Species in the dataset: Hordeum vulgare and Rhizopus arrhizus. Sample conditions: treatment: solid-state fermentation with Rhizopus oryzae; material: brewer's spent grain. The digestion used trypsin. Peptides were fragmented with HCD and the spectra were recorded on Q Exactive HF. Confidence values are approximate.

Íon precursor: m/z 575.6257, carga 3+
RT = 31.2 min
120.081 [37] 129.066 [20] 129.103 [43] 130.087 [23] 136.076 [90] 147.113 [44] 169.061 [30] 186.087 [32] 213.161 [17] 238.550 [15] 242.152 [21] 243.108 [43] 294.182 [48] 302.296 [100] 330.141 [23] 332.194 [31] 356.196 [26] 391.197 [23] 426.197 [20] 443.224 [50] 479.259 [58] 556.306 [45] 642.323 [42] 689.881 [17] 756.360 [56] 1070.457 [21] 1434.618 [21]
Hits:
1. LSNQLVEGQNYANFK - confident, 99%
Elemental formula: C76H117N21O25 | Calculated mass: 1723.8529 Da | Precursor error: +1.3 ppm | Bonds covered: 7 of 14 | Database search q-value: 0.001 | Protein: Beta-amylase (bamy1, Q84T20) | Organism: Hordeum vulgare | Order not fixed by the main ion series: L1-Q4, V6-Q9, A12-N13
Peak assignments:
- 147.11: y1
- 294.18: y2
- 479.26: y4
- 642.32: y5
- 756.36: y6
- 443.22: b4
- 556.31: b5
- 129.10: y1-H2O
- 130.09: y1-NH3
- 391.20: y3-NH3
- 426.20: b4-NH3
- 186.09: GQ internal
- 213.16: LV internal
- 243.11: NQ internal
- 330.14: SNQ internal
- 120.08: imm F
- 136.08: imm Y